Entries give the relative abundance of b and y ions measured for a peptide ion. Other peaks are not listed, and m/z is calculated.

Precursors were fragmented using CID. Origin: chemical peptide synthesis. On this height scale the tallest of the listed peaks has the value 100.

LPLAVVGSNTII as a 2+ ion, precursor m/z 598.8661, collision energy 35
211.144 1 b2
245.186 7 y2
324.228 2 b3
346.234 1 y3
395.265 5 b4
460.277 7 y4
494.334 100 b5
593.402 2 b6
604.330 1 y6
650.424 2 b7
703.398 98 y7
737.456 3 b8
802.467 3 y8
851.499 3 b9
873.504 6 y9
952.546 89 b10
986.588 1 y10
1065.630 79 b11
1083.641 1 y11

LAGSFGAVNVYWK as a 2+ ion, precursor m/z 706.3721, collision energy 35
242.150 2 b3
329.182 7 b4
333.192 20 y2
404.721 1 y6++
476.250 13 b5
496.255 45 y3
533.272 3 b6
542.285 7 y9++
585.801 2 y10++
595.324 11 y4
604.309 13 b7
614.311 12 y11++
649.830 13 y12++
709.367 3 y5
808.435 50 y6
817.420 6 b9
879.472 22 y7
916.489 21 b10
936.494 100 y8
1079.552 14 b11
1083.562 47 y9
1170.594 9 y10
1227.616 26 y11
1265.631 12 b12
1298.653 2 y12

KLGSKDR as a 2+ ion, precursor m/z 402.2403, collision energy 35
175.119 60 y1
193.624 1 b4++
242.186 11 b2
253.140 5 y4++
281.651 6 y5++
290.146 5 y2
299.208 2 b3
315.184 3 b6++
338.193 28 y6++
418.241 5 y3
505.273 10 y4
562.294 100 y5
629.362 18 b6
675.378 73 y6

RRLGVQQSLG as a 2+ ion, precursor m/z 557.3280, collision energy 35
189.123 9 y2
276.155 3 y3
291.695 6 b5++
313.210 12 b2
355.725 28 b6++
404.214 8 y4
419.754 43 b7++
426.294 8 b3
463.270 100 b8++
483.315 4 b4
519.812 83 b9++
532.273 9 y5
582.383 9 b5
631.341 1 y6
710.442 7 b6
801.446 9 y8
838.501 4 b7
925.533 1 b8
957.548 13 y9
1038.617 1 b9

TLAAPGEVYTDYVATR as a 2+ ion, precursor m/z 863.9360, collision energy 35
276.167 1 y2
286.176 7 b3
347.204 4 y3
357.213 10 b4
446.272 4 y4
454.266 2 b5
494.740 1 y8++
511.287 1 b6
544.275 1 y9++
609.336 7 y5
637.307 1 y11++
640.330 4 b7
685.833 100 y12++
721.352 39 y13++
724.362 5 y6
739.398 12 b8
756.870 17 y14++
813.412 4 y15++
825.410 8 y7
902.462 3 b9
988.473 21 y8
1003.509 3 b10
1087.542 14 y9
1118.536 3 b11
1216.584 5 y10
1273.606 4 y11
1281.600 3 b12
1370.659 93 y12
1380.668 5 b13
1441.696 4 y13
1451.705 2 b14
1512.733 3 y14
1552.753 1 b15

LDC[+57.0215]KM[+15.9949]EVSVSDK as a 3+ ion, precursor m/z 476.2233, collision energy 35
147.113 3 y1
175.090 11 y3++
229.118 12 b2
259.126 4 b4++
262.140 2 y2
268.140 2 y5++
332.643 2 b5++
382.195 3 y7++
389.149 31 b3
397.165 12 b6++
446.699 46 b7++
448.240 25 y4
455.713 10 y8++
490.215 9 b8++
517.244 6 b4
519.760 7 y9++
535.272 79 y5
539.749 3 b9++
583.265 2 b10++
599.776 100 y10++
634.341 10 y6
640.779 14 b11++
657.289 58 y11++
664.279 12 b5
763.383 12 y7
793.322 8 b6
892.390 5 b7
910.419 2 y8
979.422 1 b8

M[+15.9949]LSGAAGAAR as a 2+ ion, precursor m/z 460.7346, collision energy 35
175.119 10 y1
223.130 17 y5++
246.156 8 y2
261.127 60 b2
287.159 3 y7++
317.193 8 y3
330.675 8 y8++
348.159 51 b3
374.215 71 y4
387.217 11 y9++
405.180 14 b4
445.252 66 y5
476.217 16 b5
516.289 17 y6
547.254 24 b6
573.310 80 y7
604.276 11 b7
660.342 100 y8
675.313 5 b8
746.350 6 b9
773.426 6 y9

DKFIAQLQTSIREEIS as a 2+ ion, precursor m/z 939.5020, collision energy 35
348.177 3 y3
391.198 2 b3
477.219 2 y4
504.282 3 b4
523.287 5 b9++
575.319 4 b5
588.317 3 y10++
623.346 2 b11++
633.320 6 y5
652.346 3 y11++
701.396 5 b12++
703.377 7 b6
744.407 6 y13++
746.404 6 y6
816.461 100 b7
817.941 12 y14++
830.439 35 b14++
833.436 8 y7
881.989 23 y15++
886.981 78 b15++
934.484 1 y8
944.520 2 b8
1045.568 5 b9
1062.543 6 y9
1132.600 4 b10
1175.627 9 y10
1245.684 2 b11
1303.685 5 y11
1374.722 8 y12
1401.785 3 b12
1487.806 3 y13
1530.828 3 b13
1634.875 2 y14
1659.870 1 b14
1762.970 1 y15

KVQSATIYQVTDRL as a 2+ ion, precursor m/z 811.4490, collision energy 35
228.171 1 b2
288.203 15 y2
356.229 6 b3
403.230 6 y3
443.261 4 b4
504.278 28 y4
504.280 28 y8++
510.280 1 b9++
514.298 16 b5
554.803 1 y9++
590.322 1 y10++
603.346 22 y5
610.338 1 b11++
615.346 6 b6
697.867 4 y12++
728.430 29 b7
731.405 29 y6
745.902 33 b13++
747.402 22 y13++
891.493 15 b8
894.468 100 y7
1007.552 35 y8
1019.552 10 b9
1108.600 79 y9
1118.620 16 b10
1179.637 30 y10
1219.668 4 b11
1266.669 53 y11
1334.695 14 b12
1394.727 41 y12
1493.796 19 y13

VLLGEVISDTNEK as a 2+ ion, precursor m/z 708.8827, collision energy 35
213.160 5 b2
276.155 2 y2
326.244 6 b3
347.156 1 y6++
383.265 4 b4
390.198 9 y3
453.232 1 y8++
491.246 15 y4
512.308 23 b5
546.264 2 y10++
602.806 71 y11++
606.273 60 y5
611.376 60 b6
659.348 8 y12++
693.305 100 y6
724.460 34 b7
806.389 85 y7
811.492 33 b8
905.457 42 y8
926.519 12 b9
1027.567 9 b10
1034.500 12 y9
1091.521 51 y10
1141.610 4 b11
1204.606 29 y11
1270.652 7 b12
1317.690 1 y12

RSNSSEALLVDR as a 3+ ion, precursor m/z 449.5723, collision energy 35
175.119 2 y1
195.111 1 y3++
223.111 1 b4++
244.140 1 b2
251.653 9 y4++
266.627 1 b5++
290.146 12 y2
308.195 9 y5++
331.149 3 b6++
343.713 7 y6++
358.183 4 b3
366.667 24 b7++
389.214 89 y3
408.235 2 y7++
423.209 66 b8++
445.215 1 b4
479.751 100 b9++
495.267 1 y9++
502.298 66 y4
529.285 24 b10++
532.247 2 b5
552.288 2 y10++
586.799 2 b11++
595.804 1 y11++
615.382 12 y5
661.290 9 b6
686.420 5 y6
732.327 22 b7
815.462 1 y7
845.411 18 b8
958.495 1 b9

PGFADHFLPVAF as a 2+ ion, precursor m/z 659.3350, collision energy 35
237.123 4 y2
302.150 1 b3
313.140 1 b6++
336.192 1 y3
373.187 1 b4
386.674 1 b7++
433.245 36 y4
443.216 4 b8++
473.245 1 y8++
488.214 3 b5
491.743 12 b9++
508.764 1 y9++
541.277 43 b10++
546.329 5 y5
576.795 100 b11++
582.298 1 y10++
610.809 1 y11++
625.273 2 b6
693.397 1 y6
772.341 7 b7
830.456 2 y7
885.425 75 b8
945.483 1 y8
982.478 1 b9
1016.520 1 y9
1081.547 19 b10
1152.584 5 b11
1163.588 1 y10
1220.610 1 y11

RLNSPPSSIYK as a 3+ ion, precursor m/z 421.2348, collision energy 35
147.113 10 y1
155.592 1 y2++
192.621 1 b3++
212.134 1 y3++
236.137 5 b4++
284.664 29 b5++
299.166 2 y5++
310.176 6 y2
333.190 11 b6++
376.706 5 b7++
384.235 16 b3
396.219 100 y7++
423.260 1 y3
439.735 10 y8++
471.267 98 b4
476.764 3 b9++
496.756 1 y9++
510.292 12 y4
553.298 3 y10++
558.296 21 b10++
568.320 9 b5
597.324 25 y5
694.377 91 y6
752.405 1 b7
791.430 6 y7
952.521 1 b9

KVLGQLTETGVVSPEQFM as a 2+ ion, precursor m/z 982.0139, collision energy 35
297.127 2 y2
341.255 1 b3
398.276 1 b4
425.185 4 y3
514.293 1 b10++
526.335 3 b5
554.228 3 y4
613.361 2 b12++
639.419 8 b6
651.281 53 y5
656.877 2 b13++
705.404 1 b14++
738.313 74 y6
740.466 14 b7
837.381 18 y7
869.509 19 b8
907.488 46 b17++
936.450 9 y8
970.557 9 b9
993.471 3 y9
1027.578 6 b10
1094.519 13 y10
1126.647 32 b11
1223.561 5 y11
1225.715 100 b12
1312.747 59 b13
1324.609 7 y12
1409.800 1 b14
1437.693 2 y13
1538.842 5 b15
1565.752 1 y14
1622.773 3 y15
1666.901 2 b16
1735.857 2 y16
1834.926 1 y17